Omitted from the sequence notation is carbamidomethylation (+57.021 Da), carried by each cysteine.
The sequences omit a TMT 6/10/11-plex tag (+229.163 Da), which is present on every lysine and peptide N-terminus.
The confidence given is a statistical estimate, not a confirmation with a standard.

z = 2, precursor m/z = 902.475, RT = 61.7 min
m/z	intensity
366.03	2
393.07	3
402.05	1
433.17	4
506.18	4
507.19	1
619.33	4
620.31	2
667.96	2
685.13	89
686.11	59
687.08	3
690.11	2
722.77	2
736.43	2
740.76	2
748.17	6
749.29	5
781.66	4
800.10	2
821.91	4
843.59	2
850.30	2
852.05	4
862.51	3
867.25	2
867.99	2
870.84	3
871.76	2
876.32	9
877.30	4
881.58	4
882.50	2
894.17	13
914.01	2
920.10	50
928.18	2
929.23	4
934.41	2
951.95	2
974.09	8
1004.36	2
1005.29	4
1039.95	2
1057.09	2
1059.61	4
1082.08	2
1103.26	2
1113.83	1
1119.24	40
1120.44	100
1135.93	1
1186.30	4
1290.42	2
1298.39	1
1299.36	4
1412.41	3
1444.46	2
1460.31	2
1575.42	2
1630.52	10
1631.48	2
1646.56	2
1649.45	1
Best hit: YLLEQGADPNIADR [0.99]
Modified residues: only the fixed ones | Formula: C76[13C]4H127N20[15N]O26 | Theoretical neutral mass: 1802.9366 Da | Explained intensity: 34% | Bond coverage: 7 of 13 | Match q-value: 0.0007 | Order not shown by the fragments: G6-A7, P9-R14
Annotation:
393.07  b1
506.18  b2
507.19  b2 iso1
619.33  b3
620.31  b3 iso1
685.13  y6
748.17  b4
800.10  y7
876.32  b5
877.30  b5 iso1
894.17  prec-NH3(2+)
1004.36  b7
1119.24  b8

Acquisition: The sample comes from Mus musculus. The proteins underwent trypsin digestion. Fragmentation: CID. Fragment masses are of low resolution, good to about 0.5 m/z.